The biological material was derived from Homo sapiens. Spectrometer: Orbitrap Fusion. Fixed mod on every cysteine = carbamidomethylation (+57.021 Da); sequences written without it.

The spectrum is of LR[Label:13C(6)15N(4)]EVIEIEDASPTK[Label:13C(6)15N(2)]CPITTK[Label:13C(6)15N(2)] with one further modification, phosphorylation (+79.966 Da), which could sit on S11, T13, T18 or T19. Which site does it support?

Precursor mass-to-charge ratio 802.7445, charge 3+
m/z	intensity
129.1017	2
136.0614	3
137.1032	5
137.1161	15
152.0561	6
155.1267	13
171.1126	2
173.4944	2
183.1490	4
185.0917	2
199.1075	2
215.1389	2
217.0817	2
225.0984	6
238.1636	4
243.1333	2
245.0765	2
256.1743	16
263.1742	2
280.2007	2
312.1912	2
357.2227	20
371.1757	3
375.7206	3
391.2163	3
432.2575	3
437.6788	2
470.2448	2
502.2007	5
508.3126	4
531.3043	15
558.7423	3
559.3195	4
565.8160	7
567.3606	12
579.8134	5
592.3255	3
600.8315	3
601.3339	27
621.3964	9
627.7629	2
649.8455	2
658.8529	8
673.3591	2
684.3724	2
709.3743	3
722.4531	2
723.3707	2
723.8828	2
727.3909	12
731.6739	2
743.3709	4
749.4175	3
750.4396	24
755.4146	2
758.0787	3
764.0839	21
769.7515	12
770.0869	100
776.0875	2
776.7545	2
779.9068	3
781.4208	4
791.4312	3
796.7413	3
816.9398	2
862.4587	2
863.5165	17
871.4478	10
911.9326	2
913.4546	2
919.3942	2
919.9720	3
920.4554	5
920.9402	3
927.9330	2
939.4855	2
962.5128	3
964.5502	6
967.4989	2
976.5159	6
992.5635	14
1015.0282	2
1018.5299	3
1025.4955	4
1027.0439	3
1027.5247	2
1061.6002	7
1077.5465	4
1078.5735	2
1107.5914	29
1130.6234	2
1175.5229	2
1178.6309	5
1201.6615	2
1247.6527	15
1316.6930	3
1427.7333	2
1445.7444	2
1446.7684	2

Take y(9)^2+ at 531.3043, y(8) at 964.5502 and y(9) at 1061.6002: this evidence fits S11 and not T13. The ions y(3) at 357.2227, y(9)^2+ at 531.3043 and y(5) at 567.3606 fit S11 and not T18. Take y(2) at 256.1743, y(3) at 357.2227 and y(9)^2+ at 531.3043: this evidence fits S11 and not T19. Position of the modification: S11. Written out: LR[Label:13C(6)15N(4)]EVIEIEDAS[Phospho]PTK[Label:13C(6)15N(2)]CPITTK[Label:13C(6)15N(2)].

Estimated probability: 0.99
Peaks accounted for: [(137.1161, "y(1)-H2O"), (155.1267, "y(1)"), (171.1126, "int(PT-CO)"), (199.1075, "int(PT)"), (215.1389, "int(IT)"), (217.0817, "int(ED-CO)"), (238.1636, "y(2)-H2O"), (243.1333, "int(IE)"), (245.0765, "int(ED)"), (256.1743, "y(2)"), (263.1742, "b(2)-NH3"), (280.2007, "b(2)"), (312.1912, "int(PIT)"), (357.2227, "y(3)"), (371.1757, "int(CPI)"), (375.7206, "b(6)^2+"), (508.3126, "b(4)"), (531.3043, "y(9)^2+"), (565.8160, "y(10)-H3PO4^2+"), (567.3606, "y(5)"), (601.3339, "y(11)-H3PO4^2+"), (621.3964, "b(5)"), (658.8529, "y(12)-H3PO4^2+"), (709.3743, "y(6)-H2O"), (722.4531, "a(6)"), (727.3909, "y(6)"), (750.4396, "b(6)"), (770.0869, "prec-H3PO4^3+"), (779.9068, "y(14)-H3PO4^2+"), (791.4312, "b(14)-H3PO4^2+"), (796.7413, "prec-H2O^3+"), (863.5165, "b(7)"), (871.4478, "b(15)-H3PO4^2+"), (911.9326, "b(15)-NH3^2+"), (919.9720, "b(16)-H3PO4^2+"), (964.5502, "y(8)"), (976.5159, "b(17)-H3PO4^2+"), (992.5635, "b(8)"), (1015.0282, "y(18)-H3PO4^2+"), (1027.0439, "b(18)-H3PO4^2+"), (1061.6002, "y(9)"), (1107.5914, "b(9)"), (1130.6234, "y(10)-H3PO4"), (1178.6309, "b(10)"), (1201.6615, "y(11)-H3PO4"), (1247.6527, "b(11)-H3PO4"), (1316.6930, "y(12)-H3PO4"), (1445.7444, "b(13)-H3PO4"), (1446.7684, "b(13)-H3PO4 M+1")]